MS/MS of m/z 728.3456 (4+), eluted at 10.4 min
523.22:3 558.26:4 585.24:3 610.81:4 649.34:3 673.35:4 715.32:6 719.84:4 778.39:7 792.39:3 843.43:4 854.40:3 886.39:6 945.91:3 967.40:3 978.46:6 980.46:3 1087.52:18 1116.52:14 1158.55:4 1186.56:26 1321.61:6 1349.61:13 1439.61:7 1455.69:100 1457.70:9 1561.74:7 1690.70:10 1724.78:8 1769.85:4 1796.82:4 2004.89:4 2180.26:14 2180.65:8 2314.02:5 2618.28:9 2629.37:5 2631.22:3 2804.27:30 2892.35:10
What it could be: {"YEERLTWHAYPEDAENKEKESAKS": "highly likely, 90%"}
Formula: C127H188N34O45; Precursor error: +2.2 ppm; Bonds covered: 10 of 23; Protein: Chromobox protein homolog 5 (Cbx5, Q61686); Position in protein: 168-191; Precursor neutral mass: 2909.353 Da
Annotated peaks: [(778.39, "y7"), (610.81, "y11^2"), (1561.74, "y14"), (1724.78, "y15"), (2618.28, "y22"), (792.39, "b6"), (978.46, "b7"), (558.26, "b8^2"), (1186.56, "b9"), (1349.61, "b10"), (945.91, "b15^2"), (2004.89, "b16"), (854.40, "y15-NH3^2"), (1158.55, "y20-NH3^2"), (715.32, "b11-NH3^2")]

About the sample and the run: The biological material was derived from Mus musculus. No protease was added before measurement. Analysis was carried out on timsTOF Pro.